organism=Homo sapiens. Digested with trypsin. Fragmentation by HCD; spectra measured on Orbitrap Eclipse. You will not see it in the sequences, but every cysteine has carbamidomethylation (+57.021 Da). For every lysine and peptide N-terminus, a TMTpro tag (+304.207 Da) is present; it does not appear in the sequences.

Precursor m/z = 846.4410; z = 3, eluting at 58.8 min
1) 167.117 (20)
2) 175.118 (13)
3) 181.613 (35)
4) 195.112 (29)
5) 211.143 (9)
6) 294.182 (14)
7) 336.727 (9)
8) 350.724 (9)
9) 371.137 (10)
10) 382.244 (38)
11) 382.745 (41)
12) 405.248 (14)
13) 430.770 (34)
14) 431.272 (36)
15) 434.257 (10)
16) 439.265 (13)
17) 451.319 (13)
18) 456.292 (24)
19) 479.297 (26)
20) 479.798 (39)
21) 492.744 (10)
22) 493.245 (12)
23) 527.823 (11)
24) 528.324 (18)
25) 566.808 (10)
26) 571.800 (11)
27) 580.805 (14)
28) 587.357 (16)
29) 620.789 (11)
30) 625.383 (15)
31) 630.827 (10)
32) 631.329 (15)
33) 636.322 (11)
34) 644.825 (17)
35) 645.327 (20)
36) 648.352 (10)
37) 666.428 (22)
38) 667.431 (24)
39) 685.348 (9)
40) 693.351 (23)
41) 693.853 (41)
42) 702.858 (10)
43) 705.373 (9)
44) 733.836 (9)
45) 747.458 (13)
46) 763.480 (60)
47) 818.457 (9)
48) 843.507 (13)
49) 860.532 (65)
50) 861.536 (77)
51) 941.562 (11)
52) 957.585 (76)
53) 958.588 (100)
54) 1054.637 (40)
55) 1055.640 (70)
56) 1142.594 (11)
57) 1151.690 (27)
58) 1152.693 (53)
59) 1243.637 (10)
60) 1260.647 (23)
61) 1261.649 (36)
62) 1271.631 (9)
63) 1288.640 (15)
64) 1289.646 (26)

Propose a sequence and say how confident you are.
RGS(+79.97)LGEEGSEPPPPPPLPLAR 98%

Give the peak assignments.
957.585 y9 | 860.532 y8 | 763.480 y7 | 1054.637 y10 | 382.244 y7^2+ | 431.272 y8^2+ 13C | 430.770 y8^2+ | 1151.690 y11 | 479.297 y9^2+ | 456.292 y4 | 693.351 b11-98^2+ | 666.428 y6 | 645.327 b10-98^2+ 13C | 644.825 b10-98^2+ | 587.357 b3-98 | 1288.640 b10-98 | 405.248 int(PPPL) | 294.182 b3-98^2+ | 175.118 y1 | 843.507 y8-17 | 439.265 y4-17 | 493.245 b6^2+ 13C | 527.823 y10^2+ | 492.744 b6^2+ | 350.724 b4-98^2+

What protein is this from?
Nuclear factor of activated T-cells, cytoplasmic 4 (NFATC4, Q14934), residues 287 to 307.

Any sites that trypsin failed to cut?
1, on the C-terminal side of R1.